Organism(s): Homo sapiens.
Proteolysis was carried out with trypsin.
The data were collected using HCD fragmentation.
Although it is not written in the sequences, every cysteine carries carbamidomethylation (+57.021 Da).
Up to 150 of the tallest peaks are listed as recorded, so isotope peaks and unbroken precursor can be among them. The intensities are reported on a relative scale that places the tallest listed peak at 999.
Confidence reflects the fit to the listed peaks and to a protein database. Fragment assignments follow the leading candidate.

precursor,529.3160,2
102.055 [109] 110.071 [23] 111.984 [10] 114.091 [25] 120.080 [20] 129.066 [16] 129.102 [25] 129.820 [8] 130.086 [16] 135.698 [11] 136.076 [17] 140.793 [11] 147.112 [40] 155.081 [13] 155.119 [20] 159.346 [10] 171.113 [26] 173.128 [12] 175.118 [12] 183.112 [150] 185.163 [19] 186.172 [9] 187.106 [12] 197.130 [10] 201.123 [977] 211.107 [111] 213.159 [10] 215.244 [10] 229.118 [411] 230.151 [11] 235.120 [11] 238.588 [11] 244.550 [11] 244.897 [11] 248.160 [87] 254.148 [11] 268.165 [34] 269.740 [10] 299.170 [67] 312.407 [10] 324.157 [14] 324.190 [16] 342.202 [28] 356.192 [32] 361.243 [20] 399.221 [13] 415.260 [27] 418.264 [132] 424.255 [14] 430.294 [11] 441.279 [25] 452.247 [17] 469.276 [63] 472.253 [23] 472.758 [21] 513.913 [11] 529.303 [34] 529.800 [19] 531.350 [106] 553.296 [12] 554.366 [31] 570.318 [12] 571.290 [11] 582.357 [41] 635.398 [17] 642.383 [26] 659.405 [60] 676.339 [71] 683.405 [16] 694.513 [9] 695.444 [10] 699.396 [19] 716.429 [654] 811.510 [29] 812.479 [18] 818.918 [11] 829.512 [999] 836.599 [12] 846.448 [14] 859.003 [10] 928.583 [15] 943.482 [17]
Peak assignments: 102.055 [a1]; 129.102 [y1-H2O]; 130.086 [y1-NH3]; 147.112 [y1]; 171.113 [int(LG)]; 185.163 [int(VL-CO)]; 201.123 [a2]; 211.107 [b2-H2O]; 213.159 [int(VL)]; 229.118 [b2]; 230.151 [y2-H2O]; 248.160 [y2]; 299.170 [int(LGQ)]; 324.190 [b3-H2O]; 342.202 [b3]; 356.192 [int(GQLG)]; 361.243 [y3]; 399.221 [b4]; 415.260 [y8²⁺]; 418.264 [y4]; 531.350 [y5]; 642.383 [y6-NH3]; 659.405 [y6]; 699.396 [y7-NH3]; 716.429 [y7]; 811.510 [y8-H2O]; 812.479 [y8-NH3]; 829.512 [y8]; 928.583 [y9]
Best candidate: [Acetyl]-SVLGQLGITK [99%]
PTMs: acetylation on the N-terminus
Formula: C47H84N12O15
Monoisotopic mass: 1056.6179 Da
Precursor mass error: -0.4 ppm
Explained intensity: 80%
Residues whose order the peaks leave open: none